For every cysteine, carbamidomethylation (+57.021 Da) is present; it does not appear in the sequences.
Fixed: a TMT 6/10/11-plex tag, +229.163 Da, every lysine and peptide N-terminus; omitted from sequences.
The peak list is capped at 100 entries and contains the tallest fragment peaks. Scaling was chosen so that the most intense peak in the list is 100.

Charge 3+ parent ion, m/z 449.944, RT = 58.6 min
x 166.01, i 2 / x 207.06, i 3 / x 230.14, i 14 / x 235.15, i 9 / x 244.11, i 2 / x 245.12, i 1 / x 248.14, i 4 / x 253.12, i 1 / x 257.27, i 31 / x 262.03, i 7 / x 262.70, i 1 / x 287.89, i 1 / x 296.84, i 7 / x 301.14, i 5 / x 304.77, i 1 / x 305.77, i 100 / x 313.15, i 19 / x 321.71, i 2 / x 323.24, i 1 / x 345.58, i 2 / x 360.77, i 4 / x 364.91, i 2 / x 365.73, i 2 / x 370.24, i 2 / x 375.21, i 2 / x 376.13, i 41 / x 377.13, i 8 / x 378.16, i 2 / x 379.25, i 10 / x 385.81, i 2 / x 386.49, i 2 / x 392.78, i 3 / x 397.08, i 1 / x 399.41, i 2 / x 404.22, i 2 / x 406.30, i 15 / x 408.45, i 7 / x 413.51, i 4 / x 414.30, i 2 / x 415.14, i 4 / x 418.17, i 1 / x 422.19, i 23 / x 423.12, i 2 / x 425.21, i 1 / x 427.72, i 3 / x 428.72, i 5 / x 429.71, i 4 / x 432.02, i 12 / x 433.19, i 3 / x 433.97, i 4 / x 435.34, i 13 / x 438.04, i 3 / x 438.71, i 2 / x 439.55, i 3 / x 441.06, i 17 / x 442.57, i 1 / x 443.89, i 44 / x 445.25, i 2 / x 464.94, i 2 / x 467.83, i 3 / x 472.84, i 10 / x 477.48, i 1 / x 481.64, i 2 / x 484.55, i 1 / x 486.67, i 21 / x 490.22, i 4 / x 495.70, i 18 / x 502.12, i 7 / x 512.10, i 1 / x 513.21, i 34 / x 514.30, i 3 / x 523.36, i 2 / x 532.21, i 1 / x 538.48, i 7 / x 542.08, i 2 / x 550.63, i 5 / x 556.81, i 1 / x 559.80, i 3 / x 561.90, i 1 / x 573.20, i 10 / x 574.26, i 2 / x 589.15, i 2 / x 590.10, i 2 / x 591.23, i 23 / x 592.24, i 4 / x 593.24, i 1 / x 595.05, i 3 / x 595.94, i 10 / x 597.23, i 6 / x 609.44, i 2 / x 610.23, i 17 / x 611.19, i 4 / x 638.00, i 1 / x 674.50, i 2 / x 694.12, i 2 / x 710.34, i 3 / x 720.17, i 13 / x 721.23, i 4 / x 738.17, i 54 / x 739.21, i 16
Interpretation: FLTFPHK
Assignment confidence: firm, 99%
Backbone bonds with an ion: 5 of 6 | Organism: Mus musculus | Observed mass: 1346.810 Da
Peaks accounted for: y2^2 257.27, y3^2 305.77, y1 376.13, y4^2 379.25, precursor-H2O^3 443.89, b6^2 or y6^2 486.67, b2 490.22, y2 513.21, y2 13C 514.30, b3-H2O 573.20, b3-H2O 13C 574.26, b3 591.23, y3 610.23, y3 13C 611.19, b4 738.17, b4 13C 739.21

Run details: Taxonomy: Mus musculus. The digestion used trypsin. The data were collected using CID fragmentation. The fragment scans are low resolution (about ±0.5 m/z).